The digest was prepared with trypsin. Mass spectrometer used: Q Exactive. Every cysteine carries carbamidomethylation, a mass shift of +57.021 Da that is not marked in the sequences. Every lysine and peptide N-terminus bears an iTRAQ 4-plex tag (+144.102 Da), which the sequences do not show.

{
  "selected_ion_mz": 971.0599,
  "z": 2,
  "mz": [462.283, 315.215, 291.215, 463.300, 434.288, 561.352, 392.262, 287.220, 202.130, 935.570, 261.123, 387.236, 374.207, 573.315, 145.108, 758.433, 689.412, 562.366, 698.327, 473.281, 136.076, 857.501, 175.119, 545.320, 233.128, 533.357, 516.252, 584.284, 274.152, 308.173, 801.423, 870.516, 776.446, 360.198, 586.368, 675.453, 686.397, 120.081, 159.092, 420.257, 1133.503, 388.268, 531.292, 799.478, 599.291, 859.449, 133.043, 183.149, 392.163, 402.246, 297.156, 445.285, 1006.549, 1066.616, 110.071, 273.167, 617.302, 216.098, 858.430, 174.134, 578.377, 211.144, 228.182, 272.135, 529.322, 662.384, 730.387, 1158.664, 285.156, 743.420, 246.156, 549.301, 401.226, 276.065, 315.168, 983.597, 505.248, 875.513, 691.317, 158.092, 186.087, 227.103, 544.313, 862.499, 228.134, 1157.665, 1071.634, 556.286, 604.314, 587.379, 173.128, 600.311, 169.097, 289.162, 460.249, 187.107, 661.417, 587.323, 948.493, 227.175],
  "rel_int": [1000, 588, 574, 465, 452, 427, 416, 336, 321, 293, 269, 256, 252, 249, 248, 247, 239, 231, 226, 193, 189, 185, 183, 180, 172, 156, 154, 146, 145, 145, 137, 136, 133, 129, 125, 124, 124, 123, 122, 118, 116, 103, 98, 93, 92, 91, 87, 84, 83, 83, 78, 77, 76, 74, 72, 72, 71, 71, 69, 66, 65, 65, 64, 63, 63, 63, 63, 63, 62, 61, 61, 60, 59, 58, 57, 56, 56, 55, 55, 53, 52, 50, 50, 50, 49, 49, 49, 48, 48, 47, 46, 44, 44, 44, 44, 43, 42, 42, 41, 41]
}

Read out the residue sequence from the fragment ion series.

The uncharged mass of the precursor at m/z 971.0599 (2+) is 1940.105 Da.

Reading from the C-terminal end, the y series starts at water plus a proton (19.018):
y1 291.215: +272.197 = K(+144.10)
y2 392.262: +101.047 = T
y3 463.300: +71.038 = A
y4 562.366: +99.066 = V
y5 675.453: +113.087 = L/I
y7 935.570: +260.117 = maybe L/I + M(+15.99), or P + Y; order not shown
y8 1066.616: +131.046 = M
Whole peptide (MH+) minus the last y ion: 874.50 = a gap (residues unknown)

Start at 1.007 (a proton) and follow the b series from the N-terminus:
b1 202.130: +201.123 = G with the terminal +144.10
b2 315.215: +113.085 = L/I
b3 462.283: +147.068 = F
b4 561.352: +99.069 = V
b5 689.412: +128.060 = Q
b6 776.446: +87.034 = S
b7 875.513: +99.067 = V
b8 1006.549: +131.036 = M

Reading, N- to C-terminus: GLFVQSVM[260.117 Da]LVATK (unresolved stretches are given as masses). Any L could be I.

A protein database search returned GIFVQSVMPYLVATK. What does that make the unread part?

260.117: PY, 260.116 by calculation
Peptide mass: 1940.105 Da (calculated).

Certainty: almost certain, 99%
Assignments: 120.081 [immonium F], 136.076 [immonium Y], 145.108 [tag ion], 169.097 [int. SV-H2O], 174.134 [a1], 187.107 [int. SV], 202.130 [b1], 216.098 [int. QS], 228.134 [int. VQ], 233.128 [int. PY-CO], 261.123 [int. PY], 287.220 [a2], 291.215 [y1], 297.156 [int. VQS-H2O], 315.168 [int. VQS], 315.215 [b2], 374.207 [int. PYL], 392.163 [int. MPY], 392.262 [y2], 434.288 [a3], 445.285 [y3-H2O], 462.283 [b3], 463.300 [y3], 505.248 [int. MPYL], 533.357 [a4], 544.313 [int. PYLVA], 561.352 [b4], 562.366 [y4], 661.417 [a5], 675.453 [y5], 689.412 [b5], 758.433 [b6-H2O], 776.446 [b6], 857.501 [b7-H2O], 875.513 [b7], 935.570 [y7], 1006.549 [b8], 1066.616 [y8]